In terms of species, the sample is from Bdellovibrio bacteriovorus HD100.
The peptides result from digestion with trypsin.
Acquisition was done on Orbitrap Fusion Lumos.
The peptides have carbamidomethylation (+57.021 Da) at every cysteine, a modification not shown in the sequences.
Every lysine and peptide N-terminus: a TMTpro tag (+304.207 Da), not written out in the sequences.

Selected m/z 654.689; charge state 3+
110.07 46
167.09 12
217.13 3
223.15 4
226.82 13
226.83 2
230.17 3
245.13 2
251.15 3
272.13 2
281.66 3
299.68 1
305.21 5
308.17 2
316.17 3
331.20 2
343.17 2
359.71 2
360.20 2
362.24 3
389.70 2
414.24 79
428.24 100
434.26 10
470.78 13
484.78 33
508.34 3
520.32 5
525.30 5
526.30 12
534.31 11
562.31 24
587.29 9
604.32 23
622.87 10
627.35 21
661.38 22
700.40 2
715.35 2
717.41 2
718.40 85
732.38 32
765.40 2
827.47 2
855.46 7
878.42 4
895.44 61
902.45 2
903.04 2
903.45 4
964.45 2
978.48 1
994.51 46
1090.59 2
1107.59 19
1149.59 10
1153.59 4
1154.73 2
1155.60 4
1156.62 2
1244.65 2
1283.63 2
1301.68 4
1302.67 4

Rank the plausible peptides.
EQVGHLVYGAPFANR
Estimated confidence: firm, 99%
Close rivals: none

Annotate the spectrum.
y3 = 360.20 | y5 = 604.32 | y7 = 732.38 | y8 = 895.44 | y9 = 994.51 | y10 = 1107.59 | y11 = 1244.65 | y12 = 1301.68 | b1 = 434.26 | b2 = 562.31 | b3 = 661.38 | b4 = 718.40 | b5 = 855.46 | b5²⁺ = 428.24 | b6²⁺ = 484.78 | b7²⁺ = 534.31 | y2-NH3 = 272.13 | y3-NH3 = 343.17 | y5-NH3 = 587.29 | y7-NH3 = 715.35 | y8-NH3 = 878.42 | b4-H2O = 700.40 | b7-H2O²⁺ = 525.30 | a5 = 827.47 | int(PF-CO) = 217.13 | int(HL-CO) = 223.15 | int(PF) = 245.13 | int(HL) = 251.15 | int(GHL) = 308.17 | int(APF) = 316.17 | immonium H = 110.07 | whole tag = 305.21

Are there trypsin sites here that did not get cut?
No missed sites.

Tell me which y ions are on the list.
y3, y5, y7, y8, y9, y10, y11 and y12.